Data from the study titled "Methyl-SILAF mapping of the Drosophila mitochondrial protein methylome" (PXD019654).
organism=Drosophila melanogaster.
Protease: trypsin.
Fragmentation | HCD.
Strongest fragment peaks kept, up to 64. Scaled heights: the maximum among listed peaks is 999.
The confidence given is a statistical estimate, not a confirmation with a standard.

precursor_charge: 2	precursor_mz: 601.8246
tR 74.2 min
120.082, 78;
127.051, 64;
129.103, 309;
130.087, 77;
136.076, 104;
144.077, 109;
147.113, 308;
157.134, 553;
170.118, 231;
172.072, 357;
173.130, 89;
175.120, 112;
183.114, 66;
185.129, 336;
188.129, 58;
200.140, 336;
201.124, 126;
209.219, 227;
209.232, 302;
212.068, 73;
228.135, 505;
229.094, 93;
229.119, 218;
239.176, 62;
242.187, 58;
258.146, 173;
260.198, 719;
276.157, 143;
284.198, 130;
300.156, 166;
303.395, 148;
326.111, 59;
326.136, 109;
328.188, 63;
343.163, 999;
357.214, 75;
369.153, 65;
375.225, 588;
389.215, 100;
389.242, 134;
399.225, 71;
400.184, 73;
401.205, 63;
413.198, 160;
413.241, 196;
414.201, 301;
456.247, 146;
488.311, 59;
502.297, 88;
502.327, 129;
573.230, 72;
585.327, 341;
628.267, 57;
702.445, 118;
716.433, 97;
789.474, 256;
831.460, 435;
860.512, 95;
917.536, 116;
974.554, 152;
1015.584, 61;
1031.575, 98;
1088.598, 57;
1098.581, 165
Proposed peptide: NGGGGASSILIEK (prob. 99%)
Modified residues: none
Chemical formula: C50H87N15O19
Calculated mass: 1201.6303 Da
Intensity explained: 24%
Bonds covered: 11 of 12
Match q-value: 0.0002
Observed mass: 1201.635 Da
Order taken from the database: S8-I9
Fragment ions: 172.072 -> b2, 129.103 -> y1-H2O, 147.113 -> y1, 789.474 -> y7, 258.146 -> y2-H2O, 974.554 -> y10, 276.157 -> y2, 389.242 -> y3, 502.327 -> y4, 702.445 -> y6, 917.536 -> y9, 144.077 -> a2, 1031.575 -> y11, 860.512 -> y8, 229.094 -> b3, 130.087 -> y1-NH3, 212.068 -> b3-NH3, 326.111 -> b5-NH3, 1088.598 -> y12